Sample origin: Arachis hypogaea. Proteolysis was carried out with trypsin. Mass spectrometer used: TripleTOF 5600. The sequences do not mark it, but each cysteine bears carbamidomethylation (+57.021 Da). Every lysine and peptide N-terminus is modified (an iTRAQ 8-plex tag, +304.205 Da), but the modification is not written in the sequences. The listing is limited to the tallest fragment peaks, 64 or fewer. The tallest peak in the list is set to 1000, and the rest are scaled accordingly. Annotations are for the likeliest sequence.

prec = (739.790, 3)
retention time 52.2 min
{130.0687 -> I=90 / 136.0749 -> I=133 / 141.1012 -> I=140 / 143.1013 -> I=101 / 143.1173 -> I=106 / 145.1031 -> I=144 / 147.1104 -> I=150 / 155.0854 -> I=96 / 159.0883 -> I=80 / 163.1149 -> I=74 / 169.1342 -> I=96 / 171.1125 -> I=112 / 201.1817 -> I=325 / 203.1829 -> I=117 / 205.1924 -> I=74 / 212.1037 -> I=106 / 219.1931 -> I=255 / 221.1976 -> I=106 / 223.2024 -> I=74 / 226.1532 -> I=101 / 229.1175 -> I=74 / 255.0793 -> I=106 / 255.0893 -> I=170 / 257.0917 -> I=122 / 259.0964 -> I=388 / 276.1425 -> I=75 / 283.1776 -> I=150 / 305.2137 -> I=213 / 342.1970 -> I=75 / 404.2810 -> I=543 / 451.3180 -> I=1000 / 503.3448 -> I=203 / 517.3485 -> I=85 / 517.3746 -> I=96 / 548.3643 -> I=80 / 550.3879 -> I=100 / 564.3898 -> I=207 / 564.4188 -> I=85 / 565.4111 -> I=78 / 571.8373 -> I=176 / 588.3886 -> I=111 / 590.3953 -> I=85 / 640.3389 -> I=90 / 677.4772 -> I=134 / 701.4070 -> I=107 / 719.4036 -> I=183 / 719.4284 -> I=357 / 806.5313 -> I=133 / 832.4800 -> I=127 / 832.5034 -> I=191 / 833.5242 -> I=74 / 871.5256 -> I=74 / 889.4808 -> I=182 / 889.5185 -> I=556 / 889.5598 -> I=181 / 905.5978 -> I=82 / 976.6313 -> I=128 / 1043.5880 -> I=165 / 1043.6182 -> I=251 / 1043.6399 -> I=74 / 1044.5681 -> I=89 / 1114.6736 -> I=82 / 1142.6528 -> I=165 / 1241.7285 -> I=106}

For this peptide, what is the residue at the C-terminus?
Lysine, i.e. K.

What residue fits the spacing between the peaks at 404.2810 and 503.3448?
Subtraction gives 99.0638, which matches the residue mass of valine (V) (99.0684).

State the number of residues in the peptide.
Number of residues: 16.

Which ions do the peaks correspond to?
y1 +K at 451.3180 | y3 +LL at 677.4772 | y4 +E at 806.5313 | y5 +V at 905.5978 | y6 +A at 976.6313 | b1 +V at 404.2810 | b2 +V at 503.3448 | b4 +SE at 719.4284 | b5 +I at 832.5034 | b6 +G at 889.5185 | b8 +PG at 1043.6182 | b9 +V at 1142.6528 | b10 +V at 1241.7285 | b4-18 at 701.4070 | b6-18 at 871.5256 | a9 at 1114.6736 | int. GPG at 212.1037 | whole tag at 305.2137

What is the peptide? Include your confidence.
  VVSEIGPGVVAVELLK [very strong, 99%]